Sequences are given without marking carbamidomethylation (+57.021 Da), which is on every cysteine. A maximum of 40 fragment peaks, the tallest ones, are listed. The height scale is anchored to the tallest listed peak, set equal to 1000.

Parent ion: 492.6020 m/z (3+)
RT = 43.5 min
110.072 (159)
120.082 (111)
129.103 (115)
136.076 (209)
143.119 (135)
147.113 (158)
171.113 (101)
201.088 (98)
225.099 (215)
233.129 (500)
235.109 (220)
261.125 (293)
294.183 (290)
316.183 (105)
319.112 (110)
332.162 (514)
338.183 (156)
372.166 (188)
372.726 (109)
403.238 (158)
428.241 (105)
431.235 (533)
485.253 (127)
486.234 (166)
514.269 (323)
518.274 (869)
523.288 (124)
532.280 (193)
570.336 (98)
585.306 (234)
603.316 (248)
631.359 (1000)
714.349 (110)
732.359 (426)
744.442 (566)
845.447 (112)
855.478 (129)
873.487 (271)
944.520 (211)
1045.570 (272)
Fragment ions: 110.07: imm H; 120.08: imm F; 129.10: y1-18; 136.08: imm Y; 143.12: AV-28 internal; 147.11: y1; 171.11: AV internal; 201.09: AE internal; 225.10: SH internal; 233.13: a2; 235.11: YA internal; 261.13: b2; 294.18: y2; 316.18: y5^2; 332.16: b3; 338.18: LSH internal; 372.17: SHF internal; 372.73: y6^2; 403.24: a4; 428.24: y7-18^2; 431.24: b4; 485.25: LSHF internal; 514.27: b5-18; 518.27: y4; 523.29: y9^2; 532.28: b5; 585.31: b6-18; 603.32: b6; 631.36: y5; 714.35: b7-18; 732.36: b7; 744.44: y6; 845.45: b8; 855.48: y7-18; 873.49: y7; 944.52: y8; 1045.57: b10
Best match: PYAVTAELLSHFK [secure, 99%]
Modified residues: none | Formula: C70H106N16O19 | Calculated mass: 1474.7820 Da | Bonds covered: 11 of 12 | Residues whose order the peaks leave open: P1-Y2

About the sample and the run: The sample is from Homo sapiens. Spectra were acquired by HCD fragmentation.